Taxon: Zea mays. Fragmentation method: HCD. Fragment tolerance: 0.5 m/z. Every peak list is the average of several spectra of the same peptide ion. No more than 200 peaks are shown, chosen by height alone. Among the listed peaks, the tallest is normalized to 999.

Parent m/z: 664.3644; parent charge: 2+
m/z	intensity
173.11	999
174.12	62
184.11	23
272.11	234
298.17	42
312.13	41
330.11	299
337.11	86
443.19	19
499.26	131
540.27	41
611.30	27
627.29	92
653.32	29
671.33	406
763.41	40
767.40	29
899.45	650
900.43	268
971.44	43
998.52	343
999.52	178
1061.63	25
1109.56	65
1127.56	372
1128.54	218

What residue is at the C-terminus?
Arginine (R)

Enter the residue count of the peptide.
Its length is 12 residues.

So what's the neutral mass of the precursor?
By the relation M = (m/z − 1.00728) × 2, M is 1326.714 Da.

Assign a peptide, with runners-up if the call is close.
  SIEVDLTANLPR - very strong

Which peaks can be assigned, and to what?
| m/z | ion |
|---|---|
| 272.11 | y2 |
| 499.26 | y4 |
| 671.33 | y6 |
| 899.45 | y8 |
| 998.52 | y9 |
| 1127.56 | y10 |
| 330.11 | b3 |
| 653.32 | y6-H2O |
| 767.40 | y7-NH3 |
| 1109.56 | y10-H2O |
| 312.13 | b3-H2O |
| 173.11 | a2 |
| 900.43 | y8 isotope |
| 999.52 | y9 isotope |
| 1128.54 | y10 isotope |

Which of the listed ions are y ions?
y2, y4, y6, y8, y9 and y10.

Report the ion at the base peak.
The peak at m/z 173.11 comes from a2, that is, the first 2 residues (SI), charge 1+, minus CO.